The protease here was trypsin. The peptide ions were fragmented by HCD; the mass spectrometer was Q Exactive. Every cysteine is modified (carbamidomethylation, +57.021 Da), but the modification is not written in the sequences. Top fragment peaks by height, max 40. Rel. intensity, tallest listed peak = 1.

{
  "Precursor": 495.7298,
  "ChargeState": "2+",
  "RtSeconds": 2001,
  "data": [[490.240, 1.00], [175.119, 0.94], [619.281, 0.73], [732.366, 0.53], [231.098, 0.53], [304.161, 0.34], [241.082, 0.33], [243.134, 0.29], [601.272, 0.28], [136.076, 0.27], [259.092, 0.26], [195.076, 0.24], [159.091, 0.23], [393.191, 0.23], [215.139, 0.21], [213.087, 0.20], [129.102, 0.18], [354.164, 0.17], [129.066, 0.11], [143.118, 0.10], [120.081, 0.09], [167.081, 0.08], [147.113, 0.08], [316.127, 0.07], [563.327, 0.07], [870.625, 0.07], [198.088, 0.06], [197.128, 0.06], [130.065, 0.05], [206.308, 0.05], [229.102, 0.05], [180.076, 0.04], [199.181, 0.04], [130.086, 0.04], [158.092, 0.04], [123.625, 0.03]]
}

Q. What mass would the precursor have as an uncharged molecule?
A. Result 989.445 Da; calc: (m/z − 1.00728) × 2.

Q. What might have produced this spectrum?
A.
1. EIEEWER (prob. 99%)

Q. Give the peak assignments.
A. 158.092 y1-NH3; 159.091 imm W; 175.119 y1; 215.139 a2; 231.098 int(EE-CO); 241.082 int(EE-H2O); 243.134 b2; 259.092 int(EE); 304.161 y2; 316.127 int(EW); 354.164 b3-H2O; 490.240 y3; 601.272 y4-H2O; 619.281 y4